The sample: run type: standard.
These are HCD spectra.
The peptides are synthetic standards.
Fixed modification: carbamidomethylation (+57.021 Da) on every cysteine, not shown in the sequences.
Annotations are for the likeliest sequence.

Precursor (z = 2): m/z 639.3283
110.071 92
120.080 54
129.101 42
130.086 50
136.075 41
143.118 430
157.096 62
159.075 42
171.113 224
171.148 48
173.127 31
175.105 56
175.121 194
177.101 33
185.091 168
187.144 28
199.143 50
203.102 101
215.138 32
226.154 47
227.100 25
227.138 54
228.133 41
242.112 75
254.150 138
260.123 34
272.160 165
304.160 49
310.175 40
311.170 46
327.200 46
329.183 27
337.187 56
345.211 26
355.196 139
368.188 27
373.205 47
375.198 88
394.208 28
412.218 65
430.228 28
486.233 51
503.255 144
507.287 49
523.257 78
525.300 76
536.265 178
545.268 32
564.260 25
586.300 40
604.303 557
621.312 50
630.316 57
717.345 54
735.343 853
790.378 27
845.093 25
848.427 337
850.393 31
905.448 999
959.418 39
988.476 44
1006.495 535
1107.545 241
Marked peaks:
* 175.121 = y1 +R
* 304.160 = y2 +E
* 375.198 = y3 +A
* 503.255 = y4 +Q
* 604.303 = y5 +T
* 735.343 = y6 +M
* 848.427 = y7 +L
* 905.448 = y8 +G
* 1006.495 = y9 +T
* 1107.545 = y10 +T
* 171.113 = b2 +GL
* 272.160 = b3 +T
* 373.205 = b4 +T
* 430.228 = b5 +G
* 486.233 = y4-NH3
* 988.476 = y9-H2O
* 545.268 = y10-H2O 2+
* 254.150 = b3-H2O
* 355.196 = b4-H2O
* 412.218 = b5-H2O
* 525.300 = b6-H2O
* 143.118 = a2
* 345.211 = a4
* 630.316 = prec-H2O 2+
* 159.075 = internal-TG
* 185.091 = internal-TT-H2O
* 187.144 = internal-LT-CO
* 203.102 = internal-TT
* 215.138 = internal-LT
* 242.112 = internal-TTG-H2O
* 260.123 = internal-TTG
Peptide candidates:
  GLTTGLMTQAER (confidence 99%)
Mods: none; Formula: C52H92N16O19S; Theoretical neutral mass: 1276.6445 Da; Error: -1.9 ppm